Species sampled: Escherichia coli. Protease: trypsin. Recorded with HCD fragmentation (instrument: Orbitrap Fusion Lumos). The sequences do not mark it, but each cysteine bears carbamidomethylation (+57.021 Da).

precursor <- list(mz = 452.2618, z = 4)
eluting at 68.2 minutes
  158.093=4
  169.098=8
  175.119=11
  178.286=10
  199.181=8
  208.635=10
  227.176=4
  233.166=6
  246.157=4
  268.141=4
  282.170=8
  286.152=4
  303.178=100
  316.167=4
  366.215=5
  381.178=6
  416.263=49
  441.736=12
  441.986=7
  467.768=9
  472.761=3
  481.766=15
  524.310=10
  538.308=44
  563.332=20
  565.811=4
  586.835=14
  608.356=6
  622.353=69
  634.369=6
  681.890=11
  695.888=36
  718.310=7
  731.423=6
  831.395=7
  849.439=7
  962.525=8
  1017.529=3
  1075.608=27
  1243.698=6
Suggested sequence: IINIHHSFLPAFIGAR
ID confidence: 99%
PTMs: none
Cleavages seen: 9 of 15
Protein: Formyltetrahydrofolate deformylase (purU, P37051)
Neutral mass: 1805.018 Da
Fragment annotation:
  158.093=4 "y1-NH3"
  169.098=8 "int. PA"
  175.119=11 "y1"
  178.286=10 "?"
  199.181=8 "a2"
  208.635=10 "y4^2"
  227.176=4 "b2"
  233.166=6 "?"
  246.157=4 "y2"
  268.141=4 "?"
  282.170=8 "y5^2"
  286.152=4 "y3-NH3"
  303.178=100 "y3"
  316.167=4 "int. PAF"
  366.215=5 "y7^2"
  381.178=6 "?"
  416.263=49 "y4"
  441.736=12 "?"
  441.986=7 "?"
  467.768=9 "?"
  472.761=3 "b8-H2O^2"
  481.766=15 "b8^2"
  524.310=10 "?"
  538.308=44 "b9^2"
  563.332=20 "y5"
  565.811=4 "?"
  586.835=14 "b10^2"
  608.356=6 "?"
  622.353=69 "b11^2"
  634.369=6 "y6"
  681.890=11 "?"
  695.888=36 "b12^2"
  718.310=7 "?"
  731.423=6 "y7"
  831.395=7 "?"
  849.439=7 "?"
  962.525=8 "b8"
  1017.529=3 "?"
  1075.608=27 "b9"
  1243.698=6 "b11"